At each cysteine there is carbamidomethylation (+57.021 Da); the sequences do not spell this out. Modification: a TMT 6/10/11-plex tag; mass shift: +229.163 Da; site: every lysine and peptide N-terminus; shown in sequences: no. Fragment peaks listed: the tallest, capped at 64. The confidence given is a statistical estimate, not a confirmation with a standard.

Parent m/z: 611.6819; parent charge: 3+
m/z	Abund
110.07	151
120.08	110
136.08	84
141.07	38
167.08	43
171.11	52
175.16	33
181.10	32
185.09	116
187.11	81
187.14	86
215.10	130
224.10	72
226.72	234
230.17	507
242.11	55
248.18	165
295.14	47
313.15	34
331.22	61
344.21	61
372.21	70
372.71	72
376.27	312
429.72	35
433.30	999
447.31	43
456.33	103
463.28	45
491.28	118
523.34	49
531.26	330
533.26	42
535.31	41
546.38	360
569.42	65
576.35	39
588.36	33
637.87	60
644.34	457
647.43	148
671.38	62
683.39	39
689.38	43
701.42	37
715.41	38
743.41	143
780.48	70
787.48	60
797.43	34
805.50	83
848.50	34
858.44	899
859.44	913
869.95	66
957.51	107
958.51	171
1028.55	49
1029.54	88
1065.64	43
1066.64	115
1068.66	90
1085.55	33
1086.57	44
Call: EGDLVDVAGTTIGK
Confidence: very strong, 99%
Precursor mass error: -3.2 ppm; Backbone bonds with an ion: 11 of 13; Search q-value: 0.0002; Neutral mass: 1832.024 Da
Interpreted peaks: {"376.27": "y1", "433.30": "y2", "546.38": "y3", "647.43": "y4", "805.50": "y6", "531.26": "b3", "644.34": "b4", "743.41": "b5", "858.44": "b6", "957.51": "b7", "1028.55": "b8", "1085.55": "b9", "787.48": "y6-H2O", "331.22": "a1", "715.41": "a5", "171.11": "internal-VA", "187.11": "internal-VD-CO", "215.10": "internal-VD", "230.17": "whole tag", "859.44": "b6 iso1", "1086.57": "b9 iso1"}

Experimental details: The sample was obtained from Arabidopsis thaliana. Recorded for this sample: material: whole seedlings. Digestion protease: trypsin. Instrument and fragmentation method: Q Exactive, HCD.